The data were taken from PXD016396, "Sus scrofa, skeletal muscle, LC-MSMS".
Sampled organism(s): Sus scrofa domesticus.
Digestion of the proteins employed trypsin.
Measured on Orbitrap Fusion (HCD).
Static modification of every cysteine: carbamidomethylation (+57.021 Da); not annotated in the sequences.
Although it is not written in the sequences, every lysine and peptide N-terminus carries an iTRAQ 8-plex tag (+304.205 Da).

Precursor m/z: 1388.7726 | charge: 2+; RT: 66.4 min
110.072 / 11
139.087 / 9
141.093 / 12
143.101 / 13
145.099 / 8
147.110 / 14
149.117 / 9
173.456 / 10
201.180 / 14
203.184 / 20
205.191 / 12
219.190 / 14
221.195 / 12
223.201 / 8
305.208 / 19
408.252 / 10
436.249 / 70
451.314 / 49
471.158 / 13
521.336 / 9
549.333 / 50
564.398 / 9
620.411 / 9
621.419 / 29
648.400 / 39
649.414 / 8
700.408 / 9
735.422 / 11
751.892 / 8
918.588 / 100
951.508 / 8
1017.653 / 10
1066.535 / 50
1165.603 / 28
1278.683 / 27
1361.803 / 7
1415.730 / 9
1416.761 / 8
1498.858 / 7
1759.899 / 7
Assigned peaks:
  451.314 y1+
  564.398 y2+
  621.419 y3+
  918.588 y6+
  1017.653 y7+
  1361.803 y10+
  1498.858 y11+
  436.249 b1+
  549.333 b2+
  648.400 b3+
  735.422 b4+
  951.508 b6+
  1066.535 b7+
  1165.603 b8+
  1278.683 b9+
  1415.730 b10+
  751.892 b11++
  1759.899 b13+
  408.252 a1+
  521.336 a2+
  620.411 a3+
  110.072 immonium H
  305.208 whole tag
Plausible peptides:
* MLVSSEDVLHSWAVPSLGLK | near certain, 99%
PTMs: only the fixed ones; Elemental formula: C112[13C]14H206N30[15N]2O35S; Calculated mass: 2775.5454 Da; Precursor error: -5.3 ppm; Observed mass: 2775.531 Da